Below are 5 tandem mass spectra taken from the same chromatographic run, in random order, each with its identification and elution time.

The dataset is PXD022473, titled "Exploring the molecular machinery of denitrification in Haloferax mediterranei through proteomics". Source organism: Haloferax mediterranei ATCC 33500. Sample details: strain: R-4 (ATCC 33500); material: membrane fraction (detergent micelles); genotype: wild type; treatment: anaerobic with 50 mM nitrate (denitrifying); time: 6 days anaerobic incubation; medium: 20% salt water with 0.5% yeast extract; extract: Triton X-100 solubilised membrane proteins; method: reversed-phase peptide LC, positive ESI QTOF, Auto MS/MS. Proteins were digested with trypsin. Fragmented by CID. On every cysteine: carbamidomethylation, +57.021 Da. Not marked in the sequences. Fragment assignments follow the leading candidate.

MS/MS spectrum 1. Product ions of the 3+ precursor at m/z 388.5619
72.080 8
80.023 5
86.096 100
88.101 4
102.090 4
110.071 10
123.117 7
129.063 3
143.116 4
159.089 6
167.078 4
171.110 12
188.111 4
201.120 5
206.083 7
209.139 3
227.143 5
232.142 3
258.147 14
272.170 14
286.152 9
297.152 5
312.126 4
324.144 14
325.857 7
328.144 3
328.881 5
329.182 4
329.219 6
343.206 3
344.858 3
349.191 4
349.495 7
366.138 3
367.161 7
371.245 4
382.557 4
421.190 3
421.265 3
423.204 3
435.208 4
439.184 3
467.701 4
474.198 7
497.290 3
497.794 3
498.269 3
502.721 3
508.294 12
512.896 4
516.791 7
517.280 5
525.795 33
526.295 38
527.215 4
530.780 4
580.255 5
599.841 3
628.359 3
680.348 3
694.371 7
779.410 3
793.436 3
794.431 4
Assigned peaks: imm(V) (72.080), imm(L/I) (86.096), imm(H) (110.071), a2 (143.116), imm(W) (159.089), b2 (171.110), b3 (258.147), y2 (272.170), int WH (324.144), y3 (371.245), p-H2O+++ (382.557), y8++ (497.290), y8++ iso1 (497.794), y4 (508.294), y9-H2O++ (516.791), y9-NH3++ (517.280), y9++ (525.795), y9++ iso1 (526.295), y5 (694.371), b7 (793.436)
Matches: {"IGSLVWHVPR": "99%"}
RT: 61.7 min

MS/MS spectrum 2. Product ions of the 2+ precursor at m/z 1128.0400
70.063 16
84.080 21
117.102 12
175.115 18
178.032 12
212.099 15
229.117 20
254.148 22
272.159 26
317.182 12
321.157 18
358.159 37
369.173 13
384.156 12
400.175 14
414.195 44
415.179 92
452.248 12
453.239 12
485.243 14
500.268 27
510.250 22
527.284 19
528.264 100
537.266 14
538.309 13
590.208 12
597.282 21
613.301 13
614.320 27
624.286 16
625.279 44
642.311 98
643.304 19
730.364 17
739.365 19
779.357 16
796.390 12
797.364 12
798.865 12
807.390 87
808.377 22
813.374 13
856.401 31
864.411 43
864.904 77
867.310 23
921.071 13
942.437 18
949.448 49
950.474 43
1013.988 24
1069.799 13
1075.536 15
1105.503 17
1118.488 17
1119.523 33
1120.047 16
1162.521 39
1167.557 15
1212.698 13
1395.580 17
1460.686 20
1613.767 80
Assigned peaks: imm(P) (70.063), b2 (229.117), b3 (358.159), int EGIN (414.195), b4 (415.179), int PGPSI (452.248), y3 (485.243), a5 (500.268), b5-H2O (510.250), b5 (528.264), y4 (613.301), b6-NH3 (625.279), b6 (642.311), y12++ (730.364), b7 (739.365), b8-NH3 (779.357), b8 (796.390), y14-NH3++ (798.865), y14++ (807.390), y15++ (864.411), y7 (942.437), y17++ (949.448), y18++ (1013.988), b11-H2O (1075.536), y8 (1105.503), p-NH3++ (1119.523), y9 (1162.521), y14 (1613.767)
Matches: {"DIEGINPGPSIGYNSQQYFR": "99%"}
RT: 75.0 min

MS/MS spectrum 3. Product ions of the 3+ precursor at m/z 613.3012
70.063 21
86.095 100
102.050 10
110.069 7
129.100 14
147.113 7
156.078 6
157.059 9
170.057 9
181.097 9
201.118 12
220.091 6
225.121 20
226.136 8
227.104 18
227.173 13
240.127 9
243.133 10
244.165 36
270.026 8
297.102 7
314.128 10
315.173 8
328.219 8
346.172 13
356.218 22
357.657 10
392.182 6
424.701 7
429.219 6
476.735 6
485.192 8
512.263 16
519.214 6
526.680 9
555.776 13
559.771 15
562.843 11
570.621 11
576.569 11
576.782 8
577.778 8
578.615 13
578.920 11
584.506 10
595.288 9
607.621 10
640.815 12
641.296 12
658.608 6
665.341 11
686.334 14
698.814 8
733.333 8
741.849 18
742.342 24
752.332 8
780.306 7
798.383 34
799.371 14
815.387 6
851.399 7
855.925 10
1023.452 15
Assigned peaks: imm(P) (70.063), imm(L/I) (86.095), imm(H) (110.069), y1 (147.113), b2-H2O (225.121), int EP (227.104), b2 (243.133), y2 (244.165), a3 (328.219), b3 (356.218), b8++ (476.735), b9++ (512.263), b10++ (576.782), p-NH3+++ (607.621), y11++ (640.815), y6 (686.334), b13++ (733.333), y13++ (741.849), y14++ (798.383), y7 (815.387)
Matches: {"[Acetyl]-SILSDKEHAEPESEPK": "99%"}
RT: 39.0 min

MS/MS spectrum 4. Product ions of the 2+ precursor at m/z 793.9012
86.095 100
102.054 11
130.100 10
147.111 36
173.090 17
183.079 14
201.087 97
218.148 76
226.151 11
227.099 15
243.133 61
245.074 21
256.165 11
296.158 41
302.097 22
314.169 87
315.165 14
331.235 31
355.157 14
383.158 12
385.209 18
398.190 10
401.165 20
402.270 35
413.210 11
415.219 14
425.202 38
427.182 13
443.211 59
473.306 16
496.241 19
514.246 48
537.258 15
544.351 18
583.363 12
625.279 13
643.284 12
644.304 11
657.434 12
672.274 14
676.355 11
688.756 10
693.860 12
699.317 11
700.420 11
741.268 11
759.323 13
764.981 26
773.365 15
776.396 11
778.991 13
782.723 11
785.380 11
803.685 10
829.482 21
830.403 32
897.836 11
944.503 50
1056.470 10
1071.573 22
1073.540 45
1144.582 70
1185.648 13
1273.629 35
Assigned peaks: imm(L/I) (86.095), a1 (102.054), y1 (147.111), a2 (173.090), b2-H2O (183.079), b2 (201.087), y2 (218.148), int LE (243.133), int ED (245.074), int LAA (256.165), b3-H2O (296.158), int EDG (302.097), b3 (314.169), y3 (331.235), int ALEA (385.209), int DGDL (401.165), y4 (402.270), a4 (415.219), b4-H2O (425.202), b4 (443.211), y5 (473.306), b5-H2O (496.241), b5 (514.246), y6 (544.351), b6-H2O (625.279), b6 (643.284), y7 (657.434), y14++ (693.860), p-NH3++ (785.380), y9 (829.482), y10 (944.503), y11 (1073.540), y12 (1144.582), y13 (1273.629)
Matches: {"EALEAEDGDLAAAIAK": "99%"}
RT: 64.1 min

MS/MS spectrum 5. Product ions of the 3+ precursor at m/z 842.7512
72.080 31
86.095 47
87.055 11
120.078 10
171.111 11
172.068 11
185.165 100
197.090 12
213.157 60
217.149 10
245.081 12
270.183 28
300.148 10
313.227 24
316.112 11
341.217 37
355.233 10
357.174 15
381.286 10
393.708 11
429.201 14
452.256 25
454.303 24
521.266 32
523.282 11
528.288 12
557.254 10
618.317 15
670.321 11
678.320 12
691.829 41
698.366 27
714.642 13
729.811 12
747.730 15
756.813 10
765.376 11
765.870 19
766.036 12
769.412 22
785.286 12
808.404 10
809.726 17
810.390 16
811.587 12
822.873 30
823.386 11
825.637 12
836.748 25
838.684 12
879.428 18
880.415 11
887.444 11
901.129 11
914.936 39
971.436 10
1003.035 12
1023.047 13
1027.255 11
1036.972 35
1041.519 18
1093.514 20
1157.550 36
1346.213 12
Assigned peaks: imm(V) (72.080), imm(L/I) (86.095), imm(F) (120.078), int LG (171.111), a2 (185.165), b2 (213.157), b3 (270.183), int DEA (316.112), b4 (341.217), int LGAL (355.233), int GALD (357.174), b5 (454.303), y9++ (521.266), y12++ (691.829), b7 (698.366), y13++ (765.376), b8 (769.412), y22+++ (809.726), y14++ (822.873), p-H2O+++ (836.748), y15++ (879.428), y7 (887.444), y16++ (914.936), y18++ (1036.972), y9 (1041.519), y19++ (1093.514), y21++ (1157.550)
Matches: {"VLGALDEAIDFPDEPGPMHAYLR": "99%"}
RT: 96.8 min